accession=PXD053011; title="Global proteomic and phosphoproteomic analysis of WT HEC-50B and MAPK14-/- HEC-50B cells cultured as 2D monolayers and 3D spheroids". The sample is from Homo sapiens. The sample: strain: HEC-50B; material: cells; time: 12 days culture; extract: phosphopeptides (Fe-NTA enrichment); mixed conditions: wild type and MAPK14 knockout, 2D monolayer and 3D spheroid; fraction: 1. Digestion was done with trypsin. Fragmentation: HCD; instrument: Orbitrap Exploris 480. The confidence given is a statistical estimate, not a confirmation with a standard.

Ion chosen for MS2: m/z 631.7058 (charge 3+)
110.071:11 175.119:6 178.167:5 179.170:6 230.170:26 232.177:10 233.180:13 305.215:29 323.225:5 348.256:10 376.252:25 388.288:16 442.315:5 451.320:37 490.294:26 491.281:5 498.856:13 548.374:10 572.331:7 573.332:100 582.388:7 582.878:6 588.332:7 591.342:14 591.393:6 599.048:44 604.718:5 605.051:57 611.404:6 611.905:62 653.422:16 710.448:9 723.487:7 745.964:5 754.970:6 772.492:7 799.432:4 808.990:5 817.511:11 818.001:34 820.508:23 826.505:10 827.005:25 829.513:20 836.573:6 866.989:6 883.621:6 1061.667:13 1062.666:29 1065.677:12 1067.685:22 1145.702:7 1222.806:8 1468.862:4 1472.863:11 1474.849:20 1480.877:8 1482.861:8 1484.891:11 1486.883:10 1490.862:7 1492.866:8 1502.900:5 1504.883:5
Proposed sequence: (tmtpro)-ANT(ph)PELK(tmtpro)K(tmtpro) (very strong)
Modified residues: a TMTpro tag on the N-terminus, phosphorylation on T3, a TMTpro tag on K7 and a TMTpro tag on K8; Elemental formula: C63[13C]21H145N14[15N]6O25P; Explained intensity: 42%; Bond coverage: 6 of 7; Protein: Protein ECT2 (ECT2, Q9H8V3); Residues: 357-364; Measured neutral mass: 1892.096 Da; Residues the ladder does not order: P4-E5
Peak identities:
mz,ion
305.215,whole tag
348.256,a1
376.252,b1
442.315,y2^2+
451.320,y1
490.294,b2
498.856,y3^2+
573.332,b3-H3PO4
599.048,prec-H3PO4^3+
611.905,y5^2+
653.422,y6-H3PO4^2+
710.448,y7-H3PO4^2+
772.492,internal PELK(tmtpro)
799.432,b5-H3PO4
883.621,y2
1222.806,y5